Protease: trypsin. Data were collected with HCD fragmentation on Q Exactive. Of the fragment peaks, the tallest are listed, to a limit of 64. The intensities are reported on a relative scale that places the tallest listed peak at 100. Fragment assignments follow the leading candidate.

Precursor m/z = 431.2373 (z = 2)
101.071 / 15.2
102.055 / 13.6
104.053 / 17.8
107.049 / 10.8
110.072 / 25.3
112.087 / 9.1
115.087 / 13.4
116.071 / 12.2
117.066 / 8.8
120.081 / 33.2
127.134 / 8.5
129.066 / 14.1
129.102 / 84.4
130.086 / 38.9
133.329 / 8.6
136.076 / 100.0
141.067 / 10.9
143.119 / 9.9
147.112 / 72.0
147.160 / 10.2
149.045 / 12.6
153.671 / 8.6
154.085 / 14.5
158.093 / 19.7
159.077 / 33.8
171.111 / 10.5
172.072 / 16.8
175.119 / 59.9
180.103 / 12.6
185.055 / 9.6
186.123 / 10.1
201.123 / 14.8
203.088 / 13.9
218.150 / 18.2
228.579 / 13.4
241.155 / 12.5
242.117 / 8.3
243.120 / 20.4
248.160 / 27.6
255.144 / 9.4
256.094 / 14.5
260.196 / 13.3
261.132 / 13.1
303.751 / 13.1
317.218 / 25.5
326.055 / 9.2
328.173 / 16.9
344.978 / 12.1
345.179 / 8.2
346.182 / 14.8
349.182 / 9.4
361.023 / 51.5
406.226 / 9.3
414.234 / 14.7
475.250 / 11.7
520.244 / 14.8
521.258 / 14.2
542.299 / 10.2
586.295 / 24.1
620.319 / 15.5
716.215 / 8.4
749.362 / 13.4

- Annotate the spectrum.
  147.112 -> y1; 248.160 -> y2; 406.226 -> y4; 521.258 -> y5; 261.132 -> y5++; 620.319 -> y6; 129.066 -> b2; 129.102 -> y1-H2O; 130.086 -> y1-NH3; 101.071 -> a2

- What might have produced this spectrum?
  1) GAIVDSATK (99%)

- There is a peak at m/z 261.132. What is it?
  m/z 261.132 is identified as y5++, representing the last 5 residues (DSATK), charge 2+.

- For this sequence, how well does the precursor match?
  Compared with the calculated m/z (431.2374), the error amounts to -0.3 ppm.

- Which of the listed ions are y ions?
  y1, y2, y4, y5 and y6.

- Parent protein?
  Ankyrin 2, isoform U (Ank2, M9MRX4), residues 67 to 75 (shared; other genes: 1).